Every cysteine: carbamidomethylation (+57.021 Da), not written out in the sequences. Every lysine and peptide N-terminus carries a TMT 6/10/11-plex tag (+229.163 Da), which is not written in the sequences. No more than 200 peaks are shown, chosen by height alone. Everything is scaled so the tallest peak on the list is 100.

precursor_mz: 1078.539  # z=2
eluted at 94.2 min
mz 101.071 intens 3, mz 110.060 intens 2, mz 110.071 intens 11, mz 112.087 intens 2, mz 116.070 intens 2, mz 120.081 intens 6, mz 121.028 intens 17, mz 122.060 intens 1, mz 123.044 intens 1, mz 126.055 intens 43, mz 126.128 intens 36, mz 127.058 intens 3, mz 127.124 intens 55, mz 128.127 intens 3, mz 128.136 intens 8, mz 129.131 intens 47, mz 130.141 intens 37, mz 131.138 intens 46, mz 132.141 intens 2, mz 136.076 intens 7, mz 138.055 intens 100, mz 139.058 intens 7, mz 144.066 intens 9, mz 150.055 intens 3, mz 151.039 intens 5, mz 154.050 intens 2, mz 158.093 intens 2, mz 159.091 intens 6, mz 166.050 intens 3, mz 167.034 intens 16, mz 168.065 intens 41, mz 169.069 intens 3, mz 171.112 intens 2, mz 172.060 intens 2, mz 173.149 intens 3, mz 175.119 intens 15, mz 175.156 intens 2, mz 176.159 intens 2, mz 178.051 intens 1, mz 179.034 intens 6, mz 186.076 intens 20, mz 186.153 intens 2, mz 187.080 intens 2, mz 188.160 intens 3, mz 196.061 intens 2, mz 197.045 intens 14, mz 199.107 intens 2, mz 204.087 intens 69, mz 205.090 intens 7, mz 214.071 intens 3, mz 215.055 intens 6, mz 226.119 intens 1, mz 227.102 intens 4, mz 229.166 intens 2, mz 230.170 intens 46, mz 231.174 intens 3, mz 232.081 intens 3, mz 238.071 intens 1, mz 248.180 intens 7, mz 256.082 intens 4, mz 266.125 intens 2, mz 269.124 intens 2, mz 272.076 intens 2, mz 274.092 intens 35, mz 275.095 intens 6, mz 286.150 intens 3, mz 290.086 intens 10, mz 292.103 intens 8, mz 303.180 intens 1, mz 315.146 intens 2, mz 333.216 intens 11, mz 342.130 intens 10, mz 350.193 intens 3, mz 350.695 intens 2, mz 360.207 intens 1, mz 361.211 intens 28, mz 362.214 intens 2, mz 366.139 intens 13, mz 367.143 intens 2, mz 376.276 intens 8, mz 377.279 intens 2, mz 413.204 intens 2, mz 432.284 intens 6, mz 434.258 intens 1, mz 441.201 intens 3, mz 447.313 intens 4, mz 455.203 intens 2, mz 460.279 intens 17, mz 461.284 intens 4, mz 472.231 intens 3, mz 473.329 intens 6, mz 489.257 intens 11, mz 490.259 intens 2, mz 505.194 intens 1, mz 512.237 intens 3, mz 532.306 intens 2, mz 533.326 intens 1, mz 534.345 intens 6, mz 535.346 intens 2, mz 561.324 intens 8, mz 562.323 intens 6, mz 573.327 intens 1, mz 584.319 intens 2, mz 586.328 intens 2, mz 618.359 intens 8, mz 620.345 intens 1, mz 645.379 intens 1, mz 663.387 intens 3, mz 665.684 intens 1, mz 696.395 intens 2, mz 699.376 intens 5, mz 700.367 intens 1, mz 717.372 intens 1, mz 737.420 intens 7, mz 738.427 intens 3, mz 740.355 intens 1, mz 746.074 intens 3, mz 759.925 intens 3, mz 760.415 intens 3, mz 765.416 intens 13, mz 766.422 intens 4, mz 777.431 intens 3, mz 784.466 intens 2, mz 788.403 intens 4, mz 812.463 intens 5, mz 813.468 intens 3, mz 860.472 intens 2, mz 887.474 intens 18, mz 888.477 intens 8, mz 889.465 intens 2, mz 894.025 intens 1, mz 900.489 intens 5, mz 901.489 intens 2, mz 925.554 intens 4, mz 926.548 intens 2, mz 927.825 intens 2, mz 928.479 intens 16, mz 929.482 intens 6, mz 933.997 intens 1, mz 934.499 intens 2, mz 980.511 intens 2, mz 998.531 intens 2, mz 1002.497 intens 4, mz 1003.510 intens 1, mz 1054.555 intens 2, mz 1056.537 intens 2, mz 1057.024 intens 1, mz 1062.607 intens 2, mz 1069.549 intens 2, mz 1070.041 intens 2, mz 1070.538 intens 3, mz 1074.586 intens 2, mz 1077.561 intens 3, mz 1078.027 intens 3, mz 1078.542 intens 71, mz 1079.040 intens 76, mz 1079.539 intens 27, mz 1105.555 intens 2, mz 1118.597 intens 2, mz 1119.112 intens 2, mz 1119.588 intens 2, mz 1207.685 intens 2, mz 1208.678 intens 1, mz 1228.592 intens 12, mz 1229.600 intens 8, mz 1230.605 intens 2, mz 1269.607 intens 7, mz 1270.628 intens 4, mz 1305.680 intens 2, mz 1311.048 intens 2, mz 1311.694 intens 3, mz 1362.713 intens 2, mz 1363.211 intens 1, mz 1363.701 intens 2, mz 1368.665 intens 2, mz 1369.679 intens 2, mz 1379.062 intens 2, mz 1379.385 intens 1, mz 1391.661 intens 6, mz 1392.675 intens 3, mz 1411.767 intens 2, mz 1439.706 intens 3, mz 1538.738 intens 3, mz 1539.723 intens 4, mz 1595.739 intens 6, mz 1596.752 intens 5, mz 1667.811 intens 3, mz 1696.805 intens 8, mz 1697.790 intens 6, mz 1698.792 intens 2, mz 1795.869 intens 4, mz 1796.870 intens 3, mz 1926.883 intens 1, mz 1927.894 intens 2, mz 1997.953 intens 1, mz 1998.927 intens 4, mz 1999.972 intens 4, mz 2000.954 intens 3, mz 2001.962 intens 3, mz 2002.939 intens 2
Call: MVTGFYPEDVAVEWQR
Confidence: 99%
Alternative assignments: none
Mods: only the fixed ones
Formula: C96[13C]4H147N22[15N]O28S
Intensity explained: 52%
Backbone bonds with an ion: 13 of 15
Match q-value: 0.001
Neutral mass: 2155.063 Da
Termini: one end was not made by the enzyme
Order not shown by the fragments: P7-E8, V12-E13
Fragment assignments: [(101.07, "immonium Q"), (112.09, "immonium R-NH3"), (120.08, "immonium F"), (126.13, "reporter"), (127.12, "reporter"), (128.13, "reporter"), (128.14, "reporter"), (129.13, "reporter"), (130.14, "reporter"), (131.14, "reporter"), (132.14, "reporter 13C"), (136.08, "immonium Y"), (158.09, "y1-NH3"), (159.09, "immonium W"), (175.12, "y1"), (230.17, "tag ion"), (231.17, "tag ion 13C"), (286.15, "y2-NH3"), (303.18, "y2"), (333.22, "a1"), (342.13, "internal PED"), (361.21, "b1"), (362.21, "b1 13C"), (432.28, "a2"), (460.28, "b2"), (461.28, "b2 13C"), (472.23, "y3-NH3"), (489.26, "y3"), (490.26, "y3 13C"), (505.19, "internal YPED"), (512.24, "internal PEDVA"), (533.33, "a3"), (561.32, "b3"), (562.32, "b3 13C"), (717.37, "y5"), (737.42, "a5"), (738.43, "a5 13C"), (765.42, "b5"), (766.42, "b5 13C"), (788.40, "y6"), (887.47, "y7"), (888.48, "y7 13C"), (900.49, "a6"), (901.49, "a6 13C"), (928.48, "b6"), (929.48, "b6 13C"), (1002.50, "y8"), (1003.51, "y8 13C"), (1078.54, "p++"), (1079.04, "p++ 13C"), (1079.54, "p++ 13C2"), (1228.59, "y10"), (1229.60, "y10 13C"), (1230.61, "y10 13C2"), (1269.61, "b9"), (1368.67, "b10"), (1369.68, "b10 13C"), (1391.66, "y11"), (1392.68, "y11 13C"), (1439.71, "b11"), (1538.74, "y12"), (1595.74, "y13"), (1596.75, "y13 13C"), (1667.81, "b13"), (1696.81, "y14"), (1795.87, "y15"), (1796.87, "y15 13C")]

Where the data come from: The origin of the sample is Bos taurus. Digestion enzyme: trypsin. Measurements were performed with Q Exactive as the instrument.